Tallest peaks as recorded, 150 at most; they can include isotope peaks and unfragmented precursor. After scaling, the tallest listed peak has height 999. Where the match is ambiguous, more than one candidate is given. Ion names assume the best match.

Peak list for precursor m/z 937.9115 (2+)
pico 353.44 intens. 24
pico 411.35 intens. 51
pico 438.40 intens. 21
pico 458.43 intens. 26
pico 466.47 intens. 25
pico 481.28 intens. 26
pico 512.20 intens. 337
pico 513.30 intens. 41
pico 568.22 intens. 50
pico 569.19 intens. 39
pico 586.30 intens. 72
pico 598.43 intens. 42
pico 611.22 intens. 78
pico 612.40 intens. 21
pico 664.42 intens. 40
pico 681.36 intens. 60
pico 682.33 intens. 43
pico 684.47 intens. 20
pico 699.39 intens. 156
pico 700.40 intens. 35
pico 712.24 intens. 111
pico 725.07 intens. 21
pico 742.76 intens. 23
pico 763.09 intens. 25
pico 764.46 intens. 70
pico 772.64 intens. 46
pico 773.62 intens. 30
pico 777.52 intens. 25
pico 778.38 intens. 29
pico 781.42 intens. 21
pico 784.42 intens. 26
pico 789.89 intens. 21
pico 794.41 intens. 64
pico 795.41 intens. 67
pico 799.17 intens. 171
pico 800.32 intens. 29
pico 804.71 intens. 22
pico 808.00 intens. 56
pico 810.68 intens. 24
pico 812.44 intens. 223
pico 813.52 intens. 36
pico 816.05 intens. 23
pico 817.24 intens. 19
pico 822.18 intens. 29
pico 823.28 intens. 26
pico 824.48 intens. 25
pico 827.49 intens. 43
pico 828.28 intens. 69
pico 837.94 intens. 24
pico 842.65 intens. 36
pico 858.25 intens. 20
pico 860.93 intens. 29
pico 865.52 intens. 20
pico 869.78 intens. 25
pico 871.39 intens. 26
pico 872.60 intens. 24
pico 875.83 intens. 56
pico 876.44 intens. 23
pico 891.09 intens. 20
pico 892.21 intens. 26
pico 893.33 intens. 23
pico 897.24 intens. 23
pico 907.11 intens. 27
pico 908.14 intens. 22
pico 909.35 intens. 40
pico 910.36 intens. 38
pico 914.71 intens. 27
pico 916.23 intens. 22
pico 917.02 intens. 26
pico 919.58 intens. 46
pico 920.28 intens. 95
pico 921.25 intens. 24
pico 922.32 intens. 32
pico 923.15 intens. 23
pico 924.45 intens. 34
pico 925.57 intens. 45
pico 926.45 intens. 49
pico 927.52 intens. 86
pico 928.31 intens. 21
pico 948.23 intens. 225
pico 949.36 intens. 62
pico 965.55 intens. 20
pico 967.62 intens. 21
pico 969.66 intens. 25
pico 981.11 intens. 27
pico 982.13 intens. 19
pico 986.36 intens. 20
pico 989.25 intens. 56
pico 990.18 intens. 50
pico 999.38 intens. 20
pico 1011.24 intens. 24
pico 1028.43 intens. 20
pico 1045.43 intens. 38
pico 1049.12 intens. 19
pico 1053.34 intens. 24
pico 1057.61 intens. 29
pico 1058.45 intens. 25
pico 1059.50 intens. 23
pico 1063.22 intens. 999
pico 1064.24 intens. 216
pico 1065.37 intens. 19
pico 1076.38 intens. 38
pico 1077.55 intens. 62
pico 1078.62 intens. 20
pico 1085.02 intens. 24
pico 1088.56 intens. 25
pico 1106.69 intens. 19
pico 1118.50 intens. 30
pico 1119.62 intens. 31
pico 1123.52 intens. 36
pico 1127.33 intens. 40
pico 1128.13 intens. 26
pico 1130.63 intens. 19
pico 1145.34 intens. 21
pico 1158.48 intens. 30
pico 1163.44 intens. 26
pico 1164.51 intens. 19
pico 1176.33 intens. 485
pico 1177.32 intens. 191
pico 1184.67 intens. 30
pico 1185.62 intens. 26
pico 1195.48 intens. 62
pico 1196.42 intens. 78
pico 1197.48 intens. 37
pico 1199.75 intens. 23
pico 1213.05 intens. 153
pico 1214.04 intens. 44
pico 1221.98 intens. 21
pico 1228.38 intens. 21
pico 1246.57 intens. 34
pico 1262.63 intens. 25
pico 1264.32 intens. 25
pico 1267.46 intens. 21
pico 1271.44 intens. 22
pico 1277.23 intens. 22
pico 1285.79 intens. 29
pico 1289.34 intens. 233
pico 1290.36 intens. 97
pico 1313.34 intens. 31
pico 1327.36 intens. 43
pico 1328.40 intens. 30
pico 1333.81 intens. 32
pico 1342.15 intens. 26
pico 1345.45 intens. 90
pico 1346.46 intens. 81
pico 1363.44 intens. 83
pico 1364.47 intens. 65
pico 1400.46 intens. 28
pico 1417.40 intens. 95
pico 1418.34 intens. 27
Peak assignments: y4 at 512.20; y5 +V at 611.22; y6 +T at 712.24; y7 +S at 799.17; y8 +C(+45.99) at 948.23; y9 +D at 1063.22; y10 +I at 1176.33; y11 +L at 1289.34; y12 +Q at 1417.40; b5 at 586.30; b6 +L at 699.39; b7 +I at 812.44; b8 +D at 927.52; b9 +C(+45.99) at 1076.38; b10 +S at 1163.44; b12 +TV at 1363.44; y11-H2O at 1271.44; b5-H2O at 568.22; b6-H2O at 681.36; b7-H2O at 794.41; b7-NH3 at 795.41; b8-H2O at 909.35; b12-H2O at 1345.45; y4 isotope at 513.30; y5 isotope at 612.40; b6 isotope at 700.40; y7 isotope at 800.32; b7 isotope at 813.52; y8 isotope at 949.36; y9 isotope at 1064.24; b10 isotope at 1164.51; y10 isotope at 1177.32; y11 isotope at 1290.36; b12 isotope at 1364.47; y12 isotope at 1418.34
Likeliest peptide: LSEQQLIDC(+45.99)STVTC(+45.99)SR (very high)
Chemical formula: C73H127N21O28S4 | Calculated monoisotopic mass: 1873.8042 Da | Precursor error: +2.3 ppm | Explained intensity: 56% | Backbone bonds with an ion: 9 of 15 | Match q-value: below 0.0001 | Source protein: Uncharacterized protein (BEMITA_LOCUS2461, A0A9P0G2N6) | Location: 171-186 | Organism: Bemisia tabaci | Neutral mass: 1873.808 Da

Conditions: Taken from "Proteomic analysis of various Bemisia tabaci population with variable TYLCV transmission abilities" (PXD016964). Taxonomy: Bemisia tabaci. Sample conditions: material: whole adult insects; medium: cotton seedlings. The sample was digested using trypsin. Analysis was carried out on LTQ Orbitrap Velos. Fragments were measured at unit resolution, so match them within 0.5 m/z.